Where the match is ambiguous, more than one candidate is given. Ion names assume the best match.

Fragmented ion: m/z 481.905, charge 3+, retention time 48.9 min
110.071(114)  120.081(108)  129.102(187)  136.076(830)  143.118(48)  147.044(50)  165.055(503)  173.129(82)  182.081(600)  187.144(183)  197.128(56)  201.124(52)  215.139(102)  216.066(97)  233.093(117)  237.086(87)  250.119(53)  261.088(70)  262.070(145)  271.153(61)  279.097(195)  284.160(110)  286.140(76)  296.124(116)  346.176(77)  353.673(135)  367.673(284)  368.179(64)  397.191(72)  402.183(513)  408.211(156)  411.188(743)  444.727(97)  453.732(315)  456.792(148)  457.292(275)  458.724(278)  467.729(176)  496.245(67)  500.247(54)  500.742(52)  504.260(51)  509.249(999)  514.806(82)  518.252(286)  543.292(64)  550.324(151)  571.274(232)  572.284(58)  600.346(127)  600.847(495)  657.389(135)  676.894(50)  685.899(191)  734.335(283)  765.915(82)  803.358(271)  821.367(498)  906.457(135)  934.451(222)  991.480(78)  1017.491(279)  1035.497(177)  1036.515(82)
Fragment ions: imm(H) at 110.071 | imm(Y) at 136.076 | int. SI-CO at 173.129 | y1 at 182.081 | int. IT-CO at 187.144 | int. IT-H2O at 197.128 | int. SI at 201.124 | int. IT at 215.139 | b2 at 271.153 | y2-NH3 at 279.097 | b4^2+ at 286.140 | y2 at 296.124 | b5^2+ at 367.673 | b6-H2O^2+ at 402.183 | b3 at 408.211 | b6^2+ at 411.188 | b7-H2O^2+ at 458.724 | b7^2+ at 467.729 | b8-H2O^2+ at 509.249 | b8^2+ at 518.252 | b4 at 571.274 | b5 at 734.335 | b6-H2O at 803.358 | b6 at 821.367 | a7 at 906.457 | b7 at 934.451 | b8-H2O at 1017.491 | b8 at 1035.497
Top hit: NRHYYSITINY
Assignment confidence: 99%
Modifications: none | Backbone bonds with an ion: 9 of 10 | From protein: 26S proteasome non-ATPase regulatory subunit 14 (PSMD14, O00487) | Location: 197-207 | Species: Homo sapiens | Measured neutral mass: 1442.693 Da

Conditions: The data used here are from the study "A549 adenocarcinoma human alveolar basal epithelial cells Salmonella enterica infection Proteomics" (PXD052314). The study covers Escherichia coli and Homo sapiens. Sample details: strain: A549; material: cells. The spectra come from peptides that were not subjected to protease digestion. The instrument in this experiment was Orbitrap Exploris 480; ions were fragmented by HCD.